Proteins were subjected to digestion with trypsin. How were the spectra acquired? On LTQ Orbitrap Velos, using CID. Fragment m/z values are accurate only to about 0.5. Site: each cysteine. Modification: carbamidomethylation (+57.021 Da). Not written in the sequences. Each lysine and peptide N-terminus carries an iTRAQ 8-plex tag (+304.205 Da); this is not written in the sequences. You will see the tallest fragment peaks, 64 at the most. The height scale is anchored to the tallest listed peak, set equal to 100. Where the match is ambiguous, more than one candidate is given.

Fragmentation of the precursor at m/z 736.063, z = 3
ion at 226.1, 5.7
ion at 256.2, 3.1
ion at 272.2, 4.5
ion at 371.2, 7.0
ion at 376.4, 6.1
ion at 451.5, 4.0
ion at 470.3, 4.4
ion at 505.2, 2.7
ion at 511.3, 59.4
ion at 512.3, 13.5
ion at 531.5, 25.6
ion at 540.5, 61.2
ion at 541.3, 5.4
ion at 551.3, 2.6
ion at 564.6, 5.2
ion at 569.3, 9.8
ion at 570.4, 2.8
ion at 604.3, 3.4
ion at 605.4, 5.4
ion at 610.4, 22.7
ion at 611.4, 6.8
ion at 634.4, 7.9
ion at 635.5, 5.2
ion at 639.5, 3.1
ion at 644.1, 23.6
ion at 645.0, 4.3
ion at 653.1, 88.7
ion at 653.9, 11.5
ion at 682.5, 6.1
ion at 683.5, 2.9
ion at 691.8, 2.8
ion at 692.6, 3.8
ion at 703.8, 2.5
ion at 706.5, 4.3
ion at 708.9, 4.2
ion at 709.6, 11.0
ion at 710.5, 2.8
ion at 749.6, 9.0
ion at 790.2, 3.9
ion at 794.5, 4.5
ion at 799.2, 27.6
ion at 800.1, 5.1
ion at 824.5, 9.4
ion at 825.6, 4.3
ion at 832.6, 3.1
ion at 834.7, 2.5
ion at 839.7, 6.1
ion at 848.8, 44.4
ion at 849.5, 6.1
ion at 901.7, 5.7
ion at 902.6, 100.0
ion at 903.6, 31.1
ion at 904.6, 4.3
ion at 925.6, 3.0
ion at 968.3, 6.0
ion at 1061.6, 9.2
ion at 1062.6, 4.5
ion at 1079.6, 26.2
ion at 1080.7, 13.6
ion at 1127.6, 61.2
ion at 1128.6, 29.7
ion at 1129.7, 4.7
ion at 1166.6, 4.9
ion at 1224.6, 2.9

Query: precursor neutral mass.
Taking the proton mass 1.00728 off the m/z and then multiplying by 3 gives 2205.167 Da.

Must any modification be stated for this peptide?
No modification to report.

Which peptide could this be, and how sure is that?
ATQEPAPQPGTDVVPAAPR (near certain)

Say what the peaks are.
272.2  y2
511.3  y5
256.2  y5++
610.4  y6
709.6  y7
824.5  y8
925.6  y9
1079.6  y11
540.5  y11++
653.1  y13++
376.4  b1
605.4  b3
902.6  b6
1127.6  b8
1224.6  b9
749.6  b12++
799.2  b13++
848.8  b14++
1061.6  y11-H2O
531.5  y11-H2O++
644.1  y13-H2O++
512.3  y5 13C
611.4  y6 13C
710.5  y7 13C
825.6  y8 13C
903.6  b6 13C
1080.7  y11 13C
1128.6  b8 13C

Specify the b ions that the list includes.
b1, b3, b6, b8, b9, b12, b13 and b14.

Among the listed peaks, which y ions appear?
y2, y5, y6, y7, y8, y9, y11 and y13.

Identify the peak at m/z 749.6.
Identity of m/z 749.6: b12++ - the first 12 residues (ATQEPAPQPGTD), charge 2+.

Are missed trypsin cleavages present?
No site was missed.